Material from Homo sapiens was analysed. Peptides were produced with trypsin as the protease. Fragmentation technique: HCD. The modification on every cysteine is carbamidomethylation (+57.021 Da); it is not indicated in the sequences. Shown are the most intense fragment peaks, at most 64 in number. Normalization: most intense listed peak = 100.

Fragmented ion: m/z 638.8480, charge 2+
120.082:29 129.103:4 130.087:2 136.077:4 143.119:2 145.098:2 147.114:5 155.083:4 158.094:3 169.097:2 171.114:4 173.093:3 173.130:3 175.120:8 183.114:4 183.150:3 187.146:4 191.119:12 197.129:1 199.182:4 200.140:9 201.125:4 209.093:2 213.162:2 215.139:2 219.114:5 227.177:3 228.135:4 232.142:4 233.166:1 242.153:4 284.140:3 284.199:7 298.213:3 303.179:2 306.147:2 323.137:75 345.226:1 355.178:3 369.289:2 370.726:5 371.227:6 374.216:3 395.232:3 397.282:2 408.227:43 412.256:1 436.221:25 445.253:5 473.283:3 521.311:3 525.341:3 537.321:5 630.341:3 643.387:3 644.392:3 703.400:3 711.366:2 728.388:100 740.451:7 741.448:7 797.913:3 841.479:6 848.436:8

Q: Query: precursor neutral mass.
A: Neutral mass: 1275.681 Da; formula: (m/z − 1.00728) × 2.

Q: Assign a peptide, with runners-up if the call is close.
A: [Gln->pyro-Glu]-QPNLIPWAAAGR
Estimated probability: 0.99

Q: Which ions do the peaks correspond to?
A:
175.120 y1
232.142 y2
303.179 y3
374.216 y4
445.253 y5
728.388 y7
841.479 y8
209.093 b2
323.137 b3
436.221 b4
158.094 y1-17
711.366 y7-17
408.227 a4
199.182 internal LI-28
200.140 internal NL-28
227.177 internal LI
228.135 internal NL
284.140 internal PW
355.178 internal PWA

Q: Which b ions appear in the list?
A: b2, b3 and b4.

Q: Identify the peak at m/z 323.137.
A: That peak, m/z 323.137, is b3: the first 3 residues (QPN), charge 1+.

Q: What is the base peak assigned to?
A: Peak m/z 728.388 -> y7: the last 7 residues (PWAAAGR), charge 1+.